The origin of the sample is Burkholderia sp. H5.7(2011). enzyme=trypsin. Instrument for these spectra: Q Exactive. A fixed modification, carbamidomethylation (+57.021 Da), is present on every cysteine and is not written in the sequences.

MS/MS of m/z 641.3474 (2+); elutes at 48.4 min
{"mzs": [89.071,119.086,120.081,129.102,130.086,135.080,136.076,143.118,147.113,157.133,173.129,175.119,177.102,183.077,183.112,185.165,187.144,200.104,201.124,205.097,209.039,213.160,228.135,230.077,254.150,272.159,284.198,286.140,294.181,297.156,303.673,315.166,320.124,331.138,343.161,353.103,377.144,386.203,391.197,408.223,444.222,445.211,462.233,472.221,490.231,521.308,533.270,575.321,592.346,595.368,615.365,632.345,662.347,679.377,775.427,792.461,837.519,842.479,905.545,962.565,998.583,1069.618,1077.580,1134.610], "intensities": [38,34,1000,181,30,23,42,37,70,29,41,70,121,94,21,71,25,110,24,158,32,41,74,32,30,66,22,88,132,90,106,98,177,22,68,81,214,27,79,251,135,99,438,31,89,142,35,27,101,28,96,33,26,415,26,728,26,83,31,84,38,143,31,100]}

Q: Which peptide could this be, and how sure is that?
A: FGDGIISAINFK
Estimated confidence: secure

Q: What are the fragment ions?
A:
Imm-F: 120.081
y1-H2O: 129.102
y1-NH3: 130.086
y1: 147.113
internal-IS-CO: 173.129
a2: 177.102
internal-IS-H2O: 183.112
internal-IS: 201.124
b2: 205.097
internal-IN: 228.135
internal-GDG: 230.077
internal-ISA-H2O: 254.150
internal-ISA: 272.159
internal-GII: 284.198
internal-DGI: 286.140
y2: 294.181
b3: 320.124
internal-GDGI: 343.161
b4: 377.144
internal-SAIN: 386.203
y3-NH3: 391.197
y3: 408.223
a5: 462.233
b5-H2O: 472.221
b5: 490.231
y4: 521.308
y5-NH3: 575.321
y5: 592.346
prec-H2O++: 632.345
y6-NH3: 662.347
y6: 679.377
y7-NH3: 775.427
y7: 792.461
y8: 905.545
y9: 962.565
y11: 1134.610

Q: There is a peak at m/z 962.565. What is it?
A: m/z: 962.565 | Ion: y9 | Description: the last 9 residues (GIISAINFK), charge 1+

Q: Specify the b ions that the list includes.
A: b2, b3, b4 and b5.

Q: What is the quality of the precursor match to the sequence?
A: Calculation gives m/z 641.3455, hence an error of +2.9 ppm.

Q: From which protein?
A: Cyanate hydratase (cynS, A0AAW3N504, Burkholderia ubonensis), residues 120 to 131; number of other genes with the same peptide: 1.